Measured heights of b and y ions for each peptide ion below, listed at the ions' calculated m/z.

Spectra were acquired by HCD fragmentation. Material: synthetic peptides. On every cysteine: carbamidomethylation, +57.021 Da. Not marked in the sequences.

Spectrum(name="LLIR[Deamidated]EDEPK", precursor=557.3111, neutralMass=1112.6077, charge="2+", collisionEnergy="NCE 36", moz=[147.113, 227.175, 244.166, 340.259, 373.208, 488.235, 617.278, 774.363, 887.447, 1000.531], int=[21, 81, 100, 2, 8, 19, 70, 12, 12, 3], assignment=["y1", "b2", "y2", "b3", "y3", "y4", "y5", "y6", "y7", "y8"])

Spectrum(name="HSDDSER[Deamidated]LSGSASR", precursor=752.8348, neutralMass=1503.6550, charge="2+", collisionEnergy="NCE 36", moz=[175.119, 225.098, 262.151, 333.188, 340.125, 420.220, 455.152, 477.242, 542.184, 564.274, 671.227, 677.358, 828.312, 834.443, 963.485, 1050.517, 1165.544, 1280.571, 1367.603], int=[18, 100, 6, 5, 20, 6, 33, 24, 8, 64, 14, 76, 2, 9, 4, 10, 4, 6, 10], assignment=["y1", "b2", "y2", "y3", "b3", "y4", "b4", "y5", "b5", "y6", "b6", "y7", "b7", "y8", "y9", "y10", "y11", "y12", "y13"])

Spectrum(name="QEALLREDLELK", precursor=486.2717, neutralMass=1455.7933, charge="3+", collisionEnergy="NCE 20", moz=[147.113, 258.108, 260.197, 389.239, 451.751, 502.324, 508.293, 564.835, 599.309, 600.353, 617.350, 655.851, 664.875, 746.393], int=[3, 5, 15, 1, 34, 4, 100, 31, 6, 53, 2, 1, 8, 3], assignment=["y1", "b2", "y2", "y3", "y7^2+", "y4", "y8^2+", "y9^2+", "b10^2+", "y10^2+", "y5", "b11^2+", "y11^2+", "y6"])

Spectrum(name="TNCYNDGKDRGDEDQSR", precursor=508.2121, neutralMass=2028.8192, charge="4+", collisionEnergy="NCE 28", moz=[216.098, 262.151, 376.129, 390.210, 421.529, 459.871, 481.718, 497.885, 505.237, 539.231, 552.240, 603.279, 605.583, 631.790, 634.279, 643.598, 689.303, 746.325, 827.856], int=[14, 3, 3, 8, 25, 5, 5, 16, 3, 15, 33, 3, 100, 22, 6, 38, 15, 32, 18], assignment=["b2", "y2", "b3", "y3", "y11^3+", "y12^3+", "y8^2+", "y13^3+", "y4", "y9^2+", "y14^3+", "y10^2+", "y15^3+", "y11^2+", "y5", "y16^3+", "y12^2+", "y13^2+", "y14^2+"])

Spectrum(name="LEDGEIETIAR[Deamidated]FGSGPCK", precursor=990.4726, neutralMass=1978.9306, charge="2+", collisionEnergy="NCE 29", moz=[243.134, 358.161, 404.196, 415.182, 461.218, 544.225, 548.250, 605.271, 657.309, 752.340, 786.352, 887.399, 909.425, 980.462, 1093.546, 1194.594, 1323.636, 1436.720], int=[32, 22, 22, 30, 36, 64, 21, 63, 20, 100, 6, 8, 14, 72, 21, 36, 29, 9], assignment=["b2", "b3", "y3", "b4", "y4", "b5", "y5", "y6", "b6", "y7", "b7", "b8", "y8", "y9", "y10", "y11", "y12", "y13"])

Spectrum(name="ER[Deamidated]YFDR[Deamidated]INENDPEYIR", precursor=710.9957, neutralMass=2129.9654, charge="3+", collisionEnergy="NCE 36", moz=[175.119, 287.135, 288.203, 339.184, 450.198, 451.266, 580.309, 677.362, 710.347, 792.389, 841.394, 906.432, 922.926, 1035.474, 1149.517], int=[16, 5, 6, 13, 5, 15, 8, 100, 3, 8, 3, 10, 3, 6, 10], assignment=["y1", "b2", "y2", "y5^2+", "b3", "y3", "y4", "y5", "y11^2+", "y6", "y13^2+", "y7", "y14^2+", "y8", "y9"])

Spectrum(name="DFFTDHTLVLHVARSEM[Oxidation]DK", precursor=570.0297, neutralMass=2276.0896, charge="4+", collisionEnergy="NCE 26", moz=[263.103, 401.205, 410.171, 476.232, 544.761, 551.291, 551.623, 589.633, 601.303, 623.316, 623.648, 650.838, 672.339, 672.660, 707.380, 721.362, 757.903], int=[13, 1, 1, 1, 4, 4, 3, 5, 4, 23, 23, 4, 88, 100, 2, 1, 3], assignment=["b2", "y10^3+", "b3", "y8^2+", "y9^2+", "y14^3+", "b14^3+", "y15^3+", "y10^2+", "y16^3+", "b16^3+", "y11^2+", "y17^3+", "b17^3+", "y12^2+", "y18^3+", "y13^2+"])

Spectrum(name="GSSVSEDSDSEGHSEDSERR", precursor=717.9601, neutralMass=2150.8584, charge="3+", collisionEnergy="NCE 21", moz=[145.061, 232.093, 331.161, 418.193, 536.742, 547.236, 644.779, 662.263, 702.293, 745.809, 803.322, 867.844, 911.360, 960.894, 1004.410], int=[2, 3, 9, 4, 2, 1, 4, 1, 3, 10, 21, 25, 100, 10, 8], assignment=["b2", "b3", "b4", "b5", "y9^2+", "b6", "y11^2+", "b7", "y12^2+", "y13^2+", "y14^2+", "y15^2+", "y16^2+", "y17^2+", "y18^2+"])